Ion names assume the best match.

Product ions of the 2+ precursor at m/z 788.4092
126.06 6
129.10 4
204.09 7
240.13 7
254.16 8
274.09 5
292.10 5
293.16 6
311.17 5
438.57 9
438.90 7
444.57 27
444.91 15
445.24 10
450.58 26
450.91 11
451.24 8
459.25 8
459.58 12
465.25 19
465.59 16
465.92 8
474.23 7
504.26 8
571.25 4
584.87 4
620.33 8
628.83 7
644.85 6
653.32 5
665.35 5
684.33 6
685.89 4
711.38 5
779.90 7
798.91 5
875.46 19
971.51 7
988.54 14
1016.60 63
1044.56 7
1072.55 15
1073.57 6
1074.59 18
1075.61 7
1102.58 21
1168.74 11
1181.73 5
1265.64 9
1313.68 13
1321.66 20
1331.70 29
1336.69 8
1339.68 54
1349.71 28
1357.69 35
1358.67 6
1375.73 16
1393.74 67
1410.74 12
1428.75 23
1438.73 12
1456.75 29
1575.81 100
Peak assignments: 240.13 is b2; 293.16 is b3-H2O; 311.17 is b3; 474.23 is b4; 504.26 is y5; 571.25 is b5-NH3; 628.83 is b11++; 684.33 is b6-NH3; 779.90 is precursor-NH3++; 875.46 is y8; 971.51 is b8; 988.54 is y9; 1044.56 is a9; 1072.55 is b9; 1102.58 is y10; 1265.64 is y11; 1336.69 is y12; 1339.68 is b12-H2O; 1357.69 is b12; 1428.75 is a13; 1438.73 is b13-H2O; 1456.75 is b13; 1575.81 is precursor
Plausible peptides:
* (pyro)-QKAYNLNRTPSTVT	99%
PTMs: cyclisation to pyroglutamate on the N-terminus
Elemental formula: C68H110N20O23
Calculated mass: 1574.8053 Da
Precursor error: -0.9 ppm
Explained intensity: 43%
Bond coverage: 10 of 13
Protein match: Kinase D-interacting substrate of 220 kDa (KIDINS220, Q9ULH0)
Residues: 1671-1684
Observed mass: 1574.804 Da

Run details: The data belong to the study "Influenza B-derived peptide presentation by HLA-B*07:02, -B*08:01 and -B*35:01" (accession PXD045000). Origin (species): Homo sapiens. Conditions of this sample: strain: C1R.B*07:02; material: B-lymphoblastoid cells; genotype: transfected with HLA-B*07:02; treatment: uninfected; extract: HLA class I peptides immunopurified with W6/32 antibody; fraction: pool 9. Digestion protocol: none (no protease). Acquisition was done on Q Exactive.